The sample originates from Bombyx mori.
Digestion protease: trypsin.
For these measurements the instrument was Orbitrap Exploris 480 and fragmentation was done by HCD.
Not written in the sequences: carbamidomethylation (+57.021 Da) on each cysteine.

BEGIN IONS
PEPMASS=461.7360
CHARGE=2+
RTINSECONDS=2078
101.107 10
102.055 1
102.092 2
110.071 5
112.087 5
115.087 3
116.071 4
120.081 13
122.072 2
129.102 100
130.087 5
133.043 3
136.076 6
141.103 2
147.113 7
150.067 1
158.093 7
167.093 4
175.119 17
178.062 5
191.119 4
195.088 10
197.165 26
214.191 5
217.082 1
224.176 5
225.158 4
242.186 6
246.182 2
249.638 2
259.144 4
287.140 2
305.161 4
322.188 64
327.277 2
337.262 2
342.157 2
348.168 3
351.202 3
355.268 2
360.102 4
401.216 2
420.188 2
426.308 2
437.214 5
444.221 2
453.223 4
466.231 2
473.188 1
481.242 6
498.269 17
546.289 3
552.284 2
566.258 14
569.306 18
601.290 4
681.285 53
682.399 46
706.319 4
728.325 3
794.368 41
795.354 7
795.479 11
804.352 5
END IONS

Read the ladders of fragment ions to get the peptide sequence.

The precursor is at m/z 461.7360, its charge is 2+, and its neutral mass is 921.457 Da.

The y ions, taken from the C-terminus, build up from water plus a proton (19.018):
y1 175.119: +156.101 = R
y2 322.188: +147.069 = F
y3 437.214: +115.026 = D
y4 566.258: +129.044 = E
y5 681.285: +115.027 = D
y6 794.368: +113.083 = L/I
Difference between MH+ and the last y ion: 128.10 = K

Reading from the N-terminal end, the b series starts at a proton (1.007):
b2 242.186: +241.179 = possibly K + L/I (order not shown)
b? 601.290: +359.104 = a stretch that the mass alone does not identify
From the final b ion to the whole peptide (MH+ minus water): 303.16 = possibly F + R (order not shown)

Sequence matched: KIDEDFR (theoretical mass 921.456 Da). The mass differences alone cannot distinguish L from I.

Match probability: 0.99
Labelled peaks: 101.107 is a1, 102.055 is Imm-E, 112.087 is Imm-R-17, 120.081 is Imm-F, 158.093 is y1-17, 175.119 is y1, 214.191 is a2, 224.176 is b2-18, 225.158 is b2-17, 242.186 is b2, 305.161 is y2-17, 322.188 is y2, 360.102 is int. DED, 420.188 is y3-17, 437.214 is y3, 453.223 is precursor-17^2+, 473.188 is int. IDED, 566.258 is y4, 601.290 is b5, 681.285 is y5, 794.368 is y6